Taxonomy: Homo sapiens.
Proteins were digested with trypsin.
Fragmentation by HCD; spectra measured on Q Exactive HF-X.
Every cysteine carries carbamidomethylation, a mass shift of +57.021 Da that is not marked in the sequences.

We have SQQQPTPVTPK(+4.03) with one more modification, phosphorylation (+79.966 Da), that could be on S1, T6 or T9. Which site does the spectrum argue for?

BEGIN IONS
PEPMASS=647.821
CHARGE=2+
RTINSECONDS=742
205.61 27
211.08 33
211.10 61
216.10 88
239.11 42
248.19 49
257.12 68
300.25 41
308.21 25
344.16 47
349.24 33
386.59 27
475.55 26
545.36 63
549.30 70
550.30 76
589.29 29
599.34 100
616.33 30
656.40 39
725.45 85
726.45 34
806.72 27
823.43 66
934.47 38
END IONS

T6 fits y3 at 349.24 and y5 at 545.36; the alternative, T9, fails to. With the modification on T6 there is a fit to b2 at 216.10, b3 at 344.16 and y7 at 823.43; with it on S1 there is not. Modification site T6, peptide SQQQPT(+79.97)PVTPK(+4.03).

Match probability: 0.99
Ions assigned:
248.19 → y2
349.24 → y3
545.36 → y5
823.43 → y7
216.10 → b2
344.16 → b3
725.45 → y7-H3PO4